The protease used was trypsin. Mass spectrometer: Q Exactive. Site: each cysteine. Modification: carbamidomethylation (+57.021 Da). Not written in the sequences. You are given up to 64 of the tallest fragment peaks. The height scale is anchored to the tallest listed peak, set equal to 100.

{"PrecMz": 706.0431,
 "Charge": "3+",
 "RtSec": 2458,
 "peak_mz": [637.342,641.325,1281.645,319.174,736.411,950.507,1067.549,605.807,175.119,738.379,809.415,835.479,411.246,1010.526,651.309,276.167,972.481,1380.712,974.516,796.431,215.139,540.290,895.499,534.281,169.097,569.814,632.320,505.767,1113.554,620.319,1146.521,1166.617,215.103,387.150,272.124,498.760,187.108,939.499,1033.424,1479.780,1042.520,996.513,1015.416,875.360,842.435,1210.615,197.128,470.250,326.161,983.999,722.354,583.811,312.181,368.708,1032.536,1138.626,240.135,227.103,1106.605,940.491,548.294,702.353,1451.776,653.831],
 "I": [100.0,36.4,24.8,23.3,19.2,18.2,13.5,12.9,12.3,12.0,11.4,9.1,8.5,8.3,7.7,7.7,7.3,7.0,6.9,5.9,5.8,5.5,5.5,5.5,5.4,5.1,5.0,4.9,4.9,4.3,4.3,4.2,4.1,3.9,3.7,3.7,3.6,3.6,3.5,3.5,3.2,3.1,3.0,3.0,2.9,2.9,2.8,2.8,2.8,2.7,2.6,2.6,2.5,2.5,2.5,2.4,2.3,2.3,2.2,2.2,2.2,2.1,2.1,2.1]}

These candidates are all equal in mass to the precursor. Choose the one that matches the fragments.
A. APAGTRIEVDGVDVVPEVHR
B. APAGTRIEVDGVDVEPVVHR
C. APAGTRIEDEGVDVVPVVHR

The answer is A. Looking at matched b and y ions, we get 26 for A, 22 for B and 7 for C.

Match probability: 0.99
Peak identities: [(175.119, "y1 +R"), (312.181, "y2 +H"), (411.246, "y3 +V"), (540.290, "y4 +E"), (637.342, "y5 +P"), (319.174, "y5^2+"), (736.411, "y6 +V"), (368.708, "y6^2+"), (835.479, "y7 +V"), (950.507, "y8 +D"), (1106.605, "y10 +GV"), (974.516, "y18^2+"), (169.097, "b2 +AP"), (240.135, "b3 +A"), (796.431, "b8"), (895.499, "b9 +V"), (1010.526, "b10 +D"), (505.767, "b10^2+"), (1067.549, "b11 +G"), (534.281, "b11^2+"), (1166.617, "b12 +V"), (583.811, "b12^2+"), (1281.645, "b13 +D"), (641.325, "b13^2+"), (1380.712, "b14 +V"), (1479.780, "b15 +V"), (620.319, "y5-17"), (632.320, "b13-18^2+"), (1138.626, "a12"), (1451.776, "a15"), (187.108, "int. VD-28"), (197.128, "int. VP"), (215.103, "int. VD"), (227.103, "int. PE"), (272.124, "int. VDG"), (387.150, "int. DGVD")]